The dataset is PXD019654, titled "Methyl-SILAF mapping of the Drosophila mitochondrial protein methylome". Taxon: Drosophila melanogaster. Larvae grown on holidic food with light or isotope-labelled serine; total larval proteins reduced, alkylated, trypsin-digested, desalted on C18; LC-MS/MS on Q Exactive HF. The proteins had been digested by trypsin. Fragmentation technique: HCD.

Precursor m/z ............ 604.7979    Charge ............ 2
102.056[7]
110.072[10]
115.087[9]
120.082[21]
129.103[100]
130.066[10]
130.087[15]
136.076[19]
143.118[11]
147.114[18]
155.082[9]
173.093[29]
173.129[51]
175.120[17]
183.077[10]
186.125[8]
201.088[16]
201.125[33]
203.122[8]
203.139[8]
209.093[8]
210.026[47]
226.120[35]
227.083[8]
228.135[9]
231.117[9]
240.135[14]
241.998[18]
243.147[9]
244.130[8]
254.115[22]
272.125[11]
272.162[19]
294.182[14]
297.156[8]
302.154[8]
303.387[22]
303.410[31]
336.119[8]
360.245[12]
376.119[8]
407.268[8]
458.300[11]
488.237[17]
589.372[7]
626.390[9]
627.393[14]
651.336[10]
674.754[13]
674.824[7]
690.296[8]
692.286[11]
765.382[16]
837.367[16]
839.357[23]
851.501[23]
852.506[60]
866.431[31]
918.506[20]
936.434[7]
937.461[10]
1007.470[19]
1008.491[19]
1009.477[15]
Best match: EAAATNEDIFK (0.99)
Mods: none; Calculated monoisotopic mass: 1207.5721 Da; Matched intensity: 31%; Bond coverage: 8 of 10; From protein: Reticulon-like protein (Rtnl1, E1JHT6); Residues: 11-21; Observed mass: 1207.581 Da; Residues whose order the peaks leave open: E1-A2, E7-D8
Peak labels:
a1 102.056
F immonium 120.082
y1-H2O 129.103
y1-NH3 130.087
y1 147.114
a2 173.093
b2-H2O 183.077
b2 201.088
a3 244.130
b3-H2O 254.115
b3 272.125
y2 294.182
y3 407.268
y5 651.336
y6 765.382
y7 866.431
y8 937.461